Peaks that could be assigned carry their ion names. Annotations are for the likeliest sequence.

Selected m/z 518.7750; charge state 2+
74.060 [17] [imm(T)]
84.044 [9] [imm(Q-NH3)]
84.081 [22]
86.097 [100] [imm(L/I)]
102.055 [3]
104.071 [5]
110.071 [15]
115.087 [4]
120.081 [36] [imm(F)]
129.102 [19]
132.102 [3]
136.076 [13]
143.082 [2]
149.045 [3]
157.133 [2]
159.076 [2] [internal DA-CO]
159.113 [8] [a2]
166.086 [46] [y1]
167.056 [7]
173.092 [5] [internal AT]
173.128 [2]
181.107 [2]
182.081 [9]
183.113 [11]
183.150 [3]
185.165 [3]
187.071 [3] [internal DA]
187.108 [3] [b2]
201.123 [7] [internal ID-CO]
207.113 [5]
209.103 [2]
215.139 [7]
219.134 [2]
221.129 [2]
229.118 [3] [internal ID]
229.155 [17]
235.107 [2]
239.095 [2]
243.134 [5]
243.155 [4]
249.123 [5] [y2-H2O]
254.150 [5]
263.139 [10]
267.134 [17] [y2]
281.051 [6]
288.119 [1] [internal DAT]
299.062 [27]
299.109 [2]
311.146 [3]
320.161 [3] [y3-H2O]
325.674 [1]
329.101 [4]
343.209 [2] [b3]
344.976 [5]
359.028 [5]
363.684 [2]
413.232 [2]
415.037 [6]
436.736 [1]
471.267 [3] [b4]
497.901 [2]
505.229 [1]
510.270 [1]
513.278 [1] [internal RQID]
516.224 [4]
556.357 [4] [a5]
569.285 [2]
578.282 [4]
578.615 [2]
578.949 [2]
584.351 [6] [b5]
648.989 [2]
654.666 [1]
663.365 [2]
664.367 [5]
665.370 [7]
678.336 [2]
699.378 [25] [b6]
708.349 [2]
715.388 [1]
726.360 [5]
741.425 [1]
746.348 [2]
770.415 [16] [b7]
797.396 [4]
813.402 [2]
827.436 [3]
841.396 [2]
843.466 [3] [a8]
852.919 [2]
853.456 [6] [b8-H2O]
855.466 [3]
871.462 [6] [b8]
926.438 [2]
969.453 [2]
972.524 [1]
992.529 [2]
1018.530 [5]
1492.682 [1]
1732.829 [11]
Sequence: SVRQIDATF, probability 0.99
Modified residues: none; Calculated monoisotopic mass: 1035.5349 Da; Bonds covered: 7 of 8

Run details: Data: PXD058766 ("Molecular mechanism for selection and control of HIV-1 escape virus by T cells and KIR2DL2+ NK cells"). Organisms in this study: Homo sapiens and Human immunodeficiency virus 1. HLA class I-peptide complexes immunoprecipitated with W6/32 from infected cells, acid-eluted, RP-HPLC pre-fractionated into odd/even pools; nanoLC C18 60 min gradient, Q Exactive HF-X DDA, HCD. Sample details: strain: CD4.221-C*12:02; material: B lymphoblastoid cells; treatment: HIV-1 NL4-3 PolV472A infection; genotype: virus Pol V472A mutant; time: 3 days post infection; extract: HLA class I peptides (W6/32 immunoprecipitation); fraction: odd fraction pool. There was no protease digestion in this experiment.